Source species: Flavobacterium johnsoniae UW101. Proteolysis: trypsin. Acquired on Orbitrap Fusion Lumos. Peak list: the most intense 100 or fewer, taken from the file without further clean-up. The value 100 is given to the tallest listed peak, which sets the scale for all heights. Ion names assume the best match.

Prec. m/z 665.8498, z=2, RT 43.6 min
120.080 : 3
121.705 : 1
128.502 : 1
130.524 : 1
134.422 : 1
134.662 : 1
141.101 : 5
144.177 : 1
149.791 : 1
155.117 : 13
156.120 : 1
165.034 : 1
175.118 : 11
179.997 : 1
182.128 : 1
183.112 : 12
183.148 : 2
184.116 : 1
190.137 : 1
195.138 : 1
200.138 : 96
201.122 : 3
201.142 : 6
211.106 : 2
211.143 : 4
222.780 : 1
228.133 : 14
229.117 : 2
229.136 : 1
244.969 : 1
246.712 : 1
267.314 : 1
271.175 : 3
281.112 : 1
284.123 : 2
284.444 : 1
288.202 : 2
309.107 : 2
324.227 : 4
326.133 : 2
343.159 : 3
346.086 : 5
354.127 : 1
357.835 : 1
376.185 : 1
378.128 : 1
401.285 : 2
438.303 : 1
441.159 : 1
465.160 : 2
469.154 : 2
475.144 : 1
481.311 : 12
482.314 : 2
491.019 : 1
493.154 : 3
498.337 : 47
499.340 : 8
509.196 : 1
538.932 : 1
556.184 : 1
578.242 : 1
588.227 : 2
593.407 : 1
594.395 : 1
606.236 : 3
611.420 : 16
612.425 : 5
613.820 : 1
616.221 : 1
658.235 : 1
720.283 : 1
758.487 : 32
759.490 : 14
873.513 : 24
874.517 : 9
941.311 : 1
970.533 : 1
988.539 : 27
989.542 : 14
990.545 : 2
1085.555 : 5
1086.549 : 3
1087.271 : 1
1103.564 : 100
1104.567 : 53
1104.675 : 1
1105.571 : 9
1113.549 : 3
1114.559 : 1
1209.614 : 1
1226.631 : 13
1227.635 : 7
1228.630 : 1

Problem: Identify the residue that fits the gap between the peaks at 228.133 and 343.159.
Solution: Gap 115.026: aspartate (D), residue mass 115.027.

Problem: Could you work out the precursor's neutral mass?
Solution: Using (m/z − 1.00728) × 2, the mass is 1329.685 Da.

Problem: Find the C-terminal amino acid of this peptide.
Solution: Arginine, R.

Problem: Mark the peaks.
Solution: 175.118 = y1 +R | 288.202 = y2 +I | 401.285 = y3 +L | 498.337 = y4 +P | 611.420 = y5 +L | 758.487 = y6 +F | 873.513 = y7 +D | 988.539 = y8 +D | 1103.564 = y9 +D | 228.133 = b2 +NI | 343.159 = b3 +D | 720.283 = b6 +DDF | 271.175 = y2-NH3 | 481.311 = y4-NH3 | 594.395 = y5-NH3 | 970.533 = y8-H2O | 1085.555 = y9-H2O | 211.106 = b2-NH3 | 326.133 = b3-NH3 | 441.159 = b4-NH3 | 556.184 = b5-NH3 | 200.138 = a2 | 183.148 = internal LP-CO | 201.122 = internal ID-CO | 211.143 = internal LP | 229.117 = internal ID | 324.227 = internal LPL | 346.086 = internal DDD | 376.185 = internal DFL | 378.128 = internal DDF | 493.154 = internal DDDF | 120.080 = immonium F | 201.142 = a2 M+1 | 229.136 = b2 M+1 | 482.314 = y4-NH3 M+1 | 499.340 = y4 M+1 | 612.425 = y5 M+1 | 759.490 = y6 M+1 | 874.517 = y7 M+1 | 989.542 = y8 M+1 | 990.545 = y8 M+2 | 1086.549 = y9-H2O M+1 | 1104.567 = y9 M+1 | 1105.571 = y9 M+2

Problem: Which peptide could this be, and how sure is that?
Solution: NIDDDFLPLIR
Probability correct: 99%